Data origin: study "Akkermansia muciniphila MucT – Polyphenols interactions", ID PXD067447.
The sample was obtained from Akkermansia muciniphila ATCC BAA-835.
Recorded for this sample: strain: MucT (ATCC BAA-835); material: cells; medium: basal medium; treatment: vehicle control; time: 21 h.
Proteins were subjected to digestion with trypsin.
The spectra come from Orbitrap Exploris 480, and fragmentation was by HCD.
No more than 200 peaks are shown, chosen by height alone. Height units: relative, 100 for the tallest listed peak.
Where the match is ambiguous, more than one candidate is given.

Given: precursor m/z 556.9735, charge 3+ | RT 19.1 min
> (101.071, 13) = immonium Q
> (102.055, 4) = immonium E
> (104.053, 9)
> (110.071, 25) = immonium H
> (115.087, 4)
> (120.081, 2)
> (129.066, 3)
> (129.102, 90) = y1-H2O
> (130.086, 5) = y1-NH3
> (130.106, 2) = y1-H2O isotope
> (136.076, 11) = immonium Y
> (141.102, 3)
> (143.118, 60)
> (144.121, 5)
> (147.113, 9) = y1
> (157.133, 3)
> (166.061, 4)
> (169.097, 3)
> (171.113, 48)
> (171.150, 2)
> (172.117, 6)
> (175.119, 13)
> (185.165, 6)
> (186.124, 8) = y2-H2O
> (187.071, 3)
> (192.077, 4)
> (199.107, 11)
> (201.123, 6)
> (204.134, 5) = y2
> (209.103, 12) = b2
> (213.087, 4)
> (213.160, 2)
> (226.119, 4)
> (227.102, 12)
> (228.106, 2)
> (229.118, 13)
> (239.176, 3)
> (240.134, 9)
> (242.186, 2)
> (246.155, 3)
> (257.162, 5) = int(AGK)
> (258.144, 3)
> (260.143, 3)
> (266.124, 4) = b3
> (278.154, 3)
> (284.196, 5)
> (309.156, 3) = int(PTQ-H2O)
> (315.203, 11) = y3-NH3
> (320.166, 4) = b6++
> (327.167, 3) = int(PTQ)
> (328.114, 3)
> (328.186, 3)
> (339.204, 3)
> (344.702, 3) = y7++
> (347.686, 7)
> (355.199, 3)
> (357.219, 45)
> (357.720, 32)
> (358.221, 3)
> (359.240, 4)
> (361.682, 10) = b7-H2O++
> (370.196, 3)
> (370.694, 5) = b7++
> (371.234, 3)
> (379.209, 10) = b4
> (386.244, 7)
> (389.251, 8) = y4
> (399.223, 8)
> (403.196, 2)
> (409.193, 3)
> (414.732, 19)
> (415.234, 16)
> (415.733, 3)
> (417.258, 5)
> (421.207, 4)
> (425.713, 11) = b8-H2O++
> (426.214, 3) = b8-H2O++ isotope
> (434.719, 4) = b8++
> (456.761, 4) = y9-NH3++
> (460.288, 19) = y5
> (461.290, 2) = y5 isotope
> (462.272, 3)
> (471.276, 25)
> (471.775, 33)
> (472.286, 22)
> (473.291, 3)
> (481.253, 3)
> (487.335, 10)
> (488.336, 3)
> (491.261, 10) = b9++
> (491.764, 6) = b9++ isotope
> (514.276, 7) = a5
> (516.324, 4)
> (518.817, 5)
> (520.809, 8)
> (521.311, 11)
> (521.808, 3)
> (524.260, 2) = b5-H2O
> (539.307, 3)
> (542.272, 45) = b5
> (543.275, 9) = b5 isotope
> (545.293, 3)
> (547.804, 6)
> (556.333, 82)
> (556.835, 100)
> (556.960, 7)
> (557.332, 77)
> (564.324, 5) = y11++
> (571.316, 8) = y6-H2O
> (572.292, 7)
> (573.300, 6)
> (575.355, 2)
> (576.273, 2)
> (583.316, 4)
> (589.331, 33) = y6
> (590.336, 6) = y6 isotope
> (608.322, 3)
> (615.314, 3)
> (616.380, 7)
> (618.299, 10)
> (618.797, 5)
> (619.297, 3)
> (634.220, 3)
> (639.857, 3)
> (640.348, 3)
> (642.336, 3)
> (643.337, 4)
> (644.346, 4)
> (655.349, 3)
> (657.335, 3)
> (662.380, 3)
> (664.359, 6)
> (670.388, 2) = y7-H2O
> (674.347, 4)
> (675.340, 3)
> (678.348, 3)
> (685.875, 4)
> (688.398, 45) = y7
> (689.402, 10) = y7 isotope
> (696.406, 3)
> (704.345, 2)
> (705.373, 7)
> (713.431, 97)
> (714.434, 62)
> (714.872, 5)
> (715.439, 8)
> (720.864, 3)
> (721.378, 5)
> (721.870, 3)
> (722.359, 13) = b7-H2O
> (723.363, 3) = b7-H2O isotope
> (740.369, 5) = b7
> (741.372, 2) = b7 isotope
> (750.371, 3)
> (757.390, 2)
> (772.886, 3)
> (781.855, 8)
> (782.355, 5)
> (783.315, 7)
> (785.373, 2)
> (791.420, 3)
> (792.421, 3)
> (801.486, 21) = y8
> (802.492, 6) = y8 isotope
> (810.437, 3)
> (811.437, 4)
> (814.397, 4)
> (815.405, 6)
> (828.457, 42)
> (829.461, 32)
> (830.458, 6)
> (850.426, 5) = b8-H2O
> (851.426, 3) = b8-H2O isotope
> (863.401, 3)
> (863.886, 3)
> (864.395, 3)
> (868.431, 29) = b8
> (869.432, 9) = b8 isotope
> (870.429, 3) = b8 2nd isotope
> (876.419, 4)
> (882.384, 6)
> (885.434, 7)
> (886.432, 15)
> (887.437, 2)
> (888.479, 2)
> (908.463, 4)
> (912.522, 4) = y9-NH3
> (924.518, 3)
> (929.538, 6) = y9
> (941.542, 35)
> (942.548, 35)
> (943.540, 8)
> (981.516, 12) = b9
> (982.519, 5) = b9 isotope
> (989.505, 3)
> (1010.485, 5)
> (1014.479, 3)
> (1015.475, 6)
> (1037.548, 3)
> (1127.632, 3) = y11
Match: AHGLYPTQIVEAGKGK (99%)
Mods: none | Molecular formula: C75H121N21O22 | Mass error: -0.5 ppm | Source protein: Type II secretion system protein (Amuc_1584, B2ULL7) | Measured neutral mass: 1667.899 Da | Stretches of unproven order: A1-H2, G13-K14
Another precursor seems to contribute: AVIDPEKIAR/2 at m/z 556.33, with 171.113 (b2) | 175.119 (y1) | 246.155 (y2) | 284.196 (b3) | 359.240 (y3) | 399.223 (b4) | 487.335 (y4) | 616.380 (y5) | 713.431 (y6) | 828.457 (y7) | 941.542 (y8)